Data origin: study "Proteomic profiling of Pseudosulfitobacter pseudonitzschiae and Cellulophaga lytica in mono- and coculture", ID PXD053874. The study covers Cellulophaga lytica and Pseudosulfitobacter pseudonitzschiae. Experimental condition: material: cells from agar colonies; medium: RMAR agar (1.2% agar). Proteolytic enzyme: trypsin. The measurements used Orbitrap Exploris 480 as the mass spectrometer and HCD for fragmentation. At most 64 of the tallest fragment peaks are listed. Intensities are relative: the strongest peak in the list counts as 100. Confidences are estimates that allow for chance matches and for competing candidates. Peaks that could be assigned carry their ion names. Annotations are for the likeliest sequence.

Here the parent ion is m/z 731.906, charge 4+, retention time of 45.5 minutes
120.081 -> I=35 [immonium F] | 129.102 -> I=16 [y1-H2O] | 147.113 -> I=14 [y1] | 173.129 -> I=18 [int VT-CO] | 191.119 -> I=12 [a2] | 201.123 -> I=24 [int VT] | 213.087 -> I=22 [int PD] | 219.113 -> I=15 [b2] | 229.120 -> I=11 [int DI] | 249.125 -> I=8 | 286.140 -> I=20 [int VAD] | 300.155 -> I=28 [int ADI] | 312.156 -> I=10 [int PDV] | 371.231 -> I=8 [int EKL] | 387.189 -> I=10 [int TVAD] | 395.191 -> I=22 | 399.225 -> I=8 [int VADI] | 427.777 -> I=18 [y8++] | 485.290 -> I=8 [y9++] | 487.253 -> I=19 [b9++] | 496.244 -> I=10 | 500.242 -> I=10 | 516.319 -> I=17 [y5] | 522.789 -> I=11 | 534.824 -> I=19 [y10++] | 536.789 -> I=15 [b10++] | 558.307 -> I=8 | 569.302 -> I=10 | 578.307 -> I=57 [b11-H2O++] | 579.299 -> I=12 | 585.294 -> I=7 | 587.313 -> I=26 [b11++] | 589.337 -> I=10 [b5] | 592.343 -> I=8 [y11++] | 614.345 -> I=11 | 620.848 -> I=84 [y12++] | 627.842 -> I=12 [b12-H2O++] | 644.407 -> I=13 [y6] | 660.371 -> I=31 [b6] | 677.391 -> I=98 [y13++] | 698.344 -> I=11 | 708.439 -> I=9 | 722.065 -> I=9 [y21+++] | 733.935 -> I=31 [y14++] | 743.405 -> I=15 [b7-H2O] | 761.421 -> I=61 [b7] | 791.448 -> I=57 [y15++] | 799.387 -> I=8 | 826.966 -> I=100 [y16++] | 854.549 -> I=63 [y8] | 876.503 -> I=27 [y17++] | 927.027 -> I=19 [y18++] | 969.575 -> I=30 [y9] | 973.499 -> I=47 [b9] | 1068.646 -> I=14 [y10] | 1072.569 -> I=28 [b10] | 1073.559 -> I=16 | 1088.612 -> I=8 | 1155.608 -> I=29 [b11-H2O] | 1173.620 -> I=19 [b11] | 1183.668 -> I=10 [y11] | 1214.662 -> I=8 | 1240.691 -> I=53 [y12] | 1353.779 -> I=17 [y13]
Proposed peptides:
1. FAEKLATPDVTVADIIGDVDPIKAANLK [firm]
Mods: none
Calculated monoisotopic mass: 2923.5906 Da
Intensity explained: 89%
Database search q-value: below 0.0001
Protein: Magnesium chelatase subunit Chll (Celly_2532, F0RIK5)
Taxon: Cellulophaga lytica
Measured neutral mass: 2923.595 Da